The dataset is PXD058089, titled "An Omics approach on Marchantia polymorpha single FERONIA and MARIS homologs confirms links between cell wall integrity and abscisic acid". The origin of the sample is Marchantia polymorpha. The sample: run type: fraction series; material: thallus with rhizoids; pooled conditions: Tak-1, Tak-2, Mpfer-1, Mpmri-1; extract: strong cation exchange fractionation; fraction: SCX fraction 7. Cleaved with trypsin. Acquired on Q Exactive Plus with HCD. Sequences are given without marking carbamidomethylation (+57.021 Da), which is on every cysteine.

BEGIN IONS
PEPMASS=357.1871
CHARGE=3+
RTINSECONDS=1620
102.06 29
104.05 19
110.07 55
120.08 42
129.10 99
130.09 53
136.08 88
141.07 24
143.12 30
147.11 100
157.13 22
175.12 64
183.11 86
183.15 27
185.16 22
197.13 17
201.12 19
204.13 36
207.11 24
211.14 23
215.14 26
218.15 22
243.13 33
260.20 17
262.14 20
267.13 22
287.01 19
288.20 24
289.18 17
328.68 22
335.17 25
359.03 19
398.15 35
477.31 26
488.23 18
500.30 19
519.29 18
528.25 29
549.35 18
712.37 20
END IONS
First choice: QGEVHAIMGK (secure, 99%)
Calculated monoisotopic mass: 1068.5386 Da
Cleavages seen: 5 of 9
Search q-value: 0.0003
Protein: ABC transporter domain-containing protein (AXG93_638s1440, A0A176W6Z8)
Protein's organism: Marchantia polymorpha
Neutral mass: 1068.539 Da
Stretches of unproven order: Q1-V4, A6-I7
Annotation: {"102.06": "imm E", "104.05": "imm M", "110.07": "imm H", "129.10": "y1-H2O", "130.09": "y1-NH3", "147.11": "y1", "204.13": "y2", "267.13": "b5-H2O++", "328.68": "y6++", "335.17": "y3", "519.29": "y5"}